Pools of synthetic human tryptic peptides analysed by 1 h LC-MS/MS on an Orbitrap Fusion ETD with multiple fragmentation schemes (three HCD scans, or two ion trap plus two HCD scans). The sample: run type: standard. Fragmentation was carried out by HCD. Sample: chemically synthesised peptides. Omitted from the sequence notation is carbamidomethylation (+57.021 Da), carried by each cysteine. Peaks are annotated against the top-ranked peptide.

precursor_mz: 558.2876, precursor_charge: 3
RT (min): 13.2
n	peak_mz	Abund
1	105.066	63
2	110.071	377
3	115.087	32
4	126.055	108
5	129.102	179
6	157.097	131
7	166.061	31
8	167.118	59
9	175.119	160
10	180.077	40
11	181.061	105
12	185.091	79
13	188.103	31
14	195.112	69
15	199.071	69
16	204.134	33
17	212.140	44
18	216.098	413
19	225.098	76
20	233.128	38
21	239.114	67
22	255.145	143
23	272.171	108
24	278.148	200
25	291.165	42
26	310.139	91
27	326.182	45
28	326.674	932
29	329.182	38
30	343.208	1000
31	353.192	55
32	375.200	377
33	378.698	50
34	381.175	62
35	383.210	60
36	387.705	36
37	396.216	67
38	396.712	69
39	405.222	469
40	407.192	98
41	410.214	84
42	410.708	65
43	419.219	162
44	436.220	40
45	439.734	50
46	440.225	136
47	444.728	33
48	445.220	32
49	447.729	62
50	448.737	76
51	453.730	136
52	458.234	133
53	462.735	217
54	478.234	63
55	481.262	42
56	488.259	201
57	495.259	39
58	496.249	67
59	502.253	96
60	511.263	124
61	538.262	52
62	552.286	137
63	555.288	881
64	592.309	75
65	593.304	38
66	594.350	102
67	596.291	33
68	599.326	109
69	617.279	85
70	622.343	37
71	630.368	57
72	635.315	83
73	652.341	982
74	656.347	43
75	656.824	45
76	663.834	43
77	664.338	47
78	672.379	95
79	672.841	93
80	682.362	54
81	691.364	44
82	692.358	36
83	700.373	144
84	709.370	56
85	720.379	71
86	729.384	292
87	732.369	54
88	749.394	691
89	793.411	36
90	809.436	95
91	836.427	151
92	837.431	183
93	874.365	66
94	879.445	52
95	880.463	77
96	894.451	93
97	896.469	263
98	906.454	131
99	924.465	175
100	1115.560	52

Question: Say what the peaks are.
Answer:
m/z 175.119: y1 +R
m/z 272.171: y2 +P
m/z 343.208: y3 +A
m/z 458.234: y4 +D
m/z 555.288: y5 +P
m/z 278.148: y5 2+
m/z 652.341: y6 +P
m/z 326.674: y6 2+
m/z 749.394: y7 +P
m/z 375.200: y7 2+
m/z 836.427: y8 +S
m/z 672.841: y12 2+
m/z 729.384: y13 2+ +L
m/z 793.411: y14 2+ +Q
m/z 216.098: b2 +SQ
m/z 329.182: b3 +L
m/z 599.326: b5 +NR
m/z 700.373: b6 +T
m/z 837.431: b7 +H
m/z 419.219: b7 2+
m/z 924.465: b8 +S
m/z 462.735: b8 2+
m/z 511.263: b9 2+ +P
m/z 255.145: y2-NH3
m/z 326.182: y3-NH3
m/z 440.225: y4-H2O
m/z 538.262: y5-NH3
m/z 635.315: y6-NH3
m/z 732.369: y7-NH3
m/z 663.834: y12-H2O 2+
m/z 720.379: y13-H2O 2+
m/z 199.071: b2-NH3
m/z 291.165: b5-H2O 2+
m/z 682.362: b6-H2O
m/z 410.214: b7-H2O 2+
m/z 410.708: b7-NH3 2+
m/z 906.454: b8-H2O
m/z 453.730: b8-H2O 2+
m/z 502.253: b9-H2O 2+
m/z 656.824: b12-H2O 2+
m/z 188.103: a2
m/z 672.379: a6
m/z 809.436: a7
m/z 896.469: a8
m/z 552.286: p-H2O 3+
m/z 157.097: internal-SP-CO
m/z 167.118: internal-PP-CO
m/z 185.091: internal-SP
m/z 195.112: internal-PP
m/z 225.098: internal-HS
m/z 239.114: internal-TH
m/z 310.139: internal-PPD
m/z 381.175: internal-PPDA
m/z 407.192: internal-PPPD
m/z 110.071: Imm-H
m/z 664.338: y12-H2O 2+ isotope

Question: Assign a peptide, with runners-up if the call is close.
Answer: SQLNRTHSPPPDAPR (high)

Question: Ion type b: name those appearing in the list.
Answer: b2, b3, b5, b6, b7, b8 and b9.